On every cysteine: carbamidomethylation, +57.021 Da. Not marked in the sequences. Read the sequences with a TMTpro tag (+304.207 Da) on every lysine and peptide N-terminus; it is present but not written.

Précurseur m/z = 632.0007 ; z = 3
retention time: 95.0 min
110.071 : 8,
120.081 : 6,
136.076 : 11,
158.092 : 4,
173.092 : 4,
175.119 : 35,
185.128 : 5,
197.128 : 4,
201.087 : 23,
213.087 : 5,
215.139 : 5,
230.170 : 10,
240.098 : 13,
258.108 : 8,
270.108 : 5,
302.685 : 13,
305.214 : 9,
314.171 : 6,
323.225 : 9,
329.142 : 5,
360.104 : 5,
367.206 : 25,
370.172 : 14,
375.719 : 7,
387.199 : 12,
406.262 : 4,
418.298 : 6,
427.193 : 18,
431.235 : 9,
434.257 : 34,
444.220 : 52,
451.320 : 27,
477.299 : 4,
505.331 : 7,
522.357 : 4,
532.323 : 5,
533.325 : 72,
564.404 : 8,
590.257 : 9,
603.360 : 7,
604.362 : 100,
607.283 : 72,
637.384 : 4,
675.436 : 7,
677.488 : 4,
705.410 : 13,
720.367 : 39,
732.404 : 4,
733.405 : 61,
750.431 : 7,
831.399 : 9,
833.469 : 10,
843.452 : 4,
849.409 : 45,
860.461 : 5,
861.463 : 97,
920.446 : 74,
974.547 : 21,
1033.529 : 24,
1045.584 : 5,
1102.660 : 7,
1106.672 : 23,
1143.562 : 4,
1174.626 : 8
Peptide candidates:
1. EVAEQLAEIYGPDR: 0.99
Elemental formula: C77[13C]7H133N19[15N]2O28; Monoisotopic mass: 1892.9804 Da; Mass error: -0.1 ppm; Share of listed intensity explained: 80%; Cleavages seen: 12 of 13; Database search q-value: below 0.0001; From protein: Dolichol-phosphate mannosyltransferase subunit 1 (Dpm1, O70152); Protein positions: 73-86; Taxon: Mus musculus
Fragment ions: 136.08 imm Y | 158.09 y1-NH3 | 173.09 AE-CO internal | 175.12 y1 | 185.13 LA internal | 201.09 AE internal | 213.09 PD internal | 240.10 EQ-H2O internal | 258.11 EQ internal | 270.11 GPD internal | 305.21 tag ion | 314.17 LAE internal | 370.17 y3-NH3 | 387.20 y3 | 406.26 a1 | 427.19 y4-NH3 | 434.26 b1 | 444.22 y4 | 505.33 a2 | 533.33 b2 | 590.26 y5-NH3 | 604.36 b3 | 607.28 y5 | 705.41 a4 | 720.37 y6 | 733.41 b4 | 831.40 y7-H2O | 833.47 a5 | 843.45 b5-H2O | 849.41 y7 | 861.46 b5 | 920.45 y8 | 974.55 b6 | 1033.53 y9 | 1045.58 b7 | 1174.63 b8

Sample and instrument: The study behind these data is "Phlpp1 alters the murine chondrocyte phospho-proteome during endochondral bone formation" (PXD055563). The sample was sourced from Mus musculus. Sample conditions: material: chondrocytes; extract: total protein (unenriched); fraction: 06. Digestion protease: trypsin. Acquisition instrument: Orbitrap Fusion Lumos.